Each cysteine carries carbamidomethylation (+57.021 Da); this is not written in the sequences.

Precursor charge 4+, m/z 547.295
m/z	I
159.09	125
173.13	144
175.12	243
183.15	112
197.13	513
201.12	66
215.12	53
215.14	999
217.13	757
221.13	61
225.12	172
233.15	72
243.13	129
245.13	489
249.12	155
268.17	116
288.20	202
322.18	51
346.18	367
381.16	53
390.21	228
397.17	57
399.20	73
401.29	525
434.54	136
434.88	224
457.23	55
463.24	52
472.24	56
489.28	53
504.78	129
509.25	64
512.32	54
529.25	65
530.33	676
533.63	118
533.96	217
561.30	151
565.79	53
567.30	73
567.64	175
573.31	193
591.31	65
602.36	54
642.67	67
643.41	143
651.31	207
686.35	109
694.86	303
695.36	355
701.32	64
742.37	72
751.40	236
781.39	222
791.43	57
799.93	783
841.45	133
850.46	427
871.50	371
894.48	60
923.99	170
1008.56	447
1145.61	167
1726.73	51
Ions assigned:
m/z 175.12: y1 +R
m/z 288.20: y2 +L
m/z 401.29: y3 +L
m/z 530.33: y4 +E
m/z 643.41: y5 +L
m/z 871.50: y7 +NN
m/z 1008.56: y8 +H
m/z 504.78: y8++
m/z 1145.61: y9 +H
m/z 573.31: y9++
m/z 694.86: y11++ +GW
m/z 751.40: y12++ +L
m/z 799.93: y13++ +P
m/z 533.63: y13+++
m/z 850.46: y14++ +T
m/z 567.30: y14+++
m/z 923.99: y15++ +F
m/z 243.13: b2 +EL
m/z 512.32: y4-H2O
m/z 686.35: y11-NH3++
m/z 791.43: y13-NH3++
m/z 841.45: y14-H2O++
m/z 225.12: b2-H2O
m/z 322.18: b3-H2O
m/z 215.14: a2
m/z 217.13: internal PF-CO
m/z 221.13: internal FT-CO
m/z 245.13: internal PF
m/z 249.12: internal FT
m/z 268.17: internal PLG
m/z 346.18: internal PFT
m/z 381.16: internal GWH
m/z 591.31: internal PLGWH
m/z 159.09: W immonium
m/z 533.96: y13+++ isotope
m/z 695.36: y11++ isotope
Assignment: ELPFTPLGWHHNNLELLR (confidence 0.99)
Molecular formula: C102H152N28O26
Matched intensity: 75%
Bond coverage: 14 of 17
Protein match: 1-phosphatidylinositol 3-phosphate 5-kinase (PIKFYVE, Q9Y2I7)
Species: Homo sapiens
Neutral mass: 2185.151 Da
Order not shown by the fragments: E1-L2, G8-W9

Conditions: The biological source of the sample is Homo sapiens. Sample details: material: peripheral blood mononuclear cell nuclear extract; treatment: none (nuclear proteome); extract: nuclear extract, FASP digest; method: label-free, SAX fractionation; fraction: SAX pH 4. Protease: trypsin. These are HCD spectra.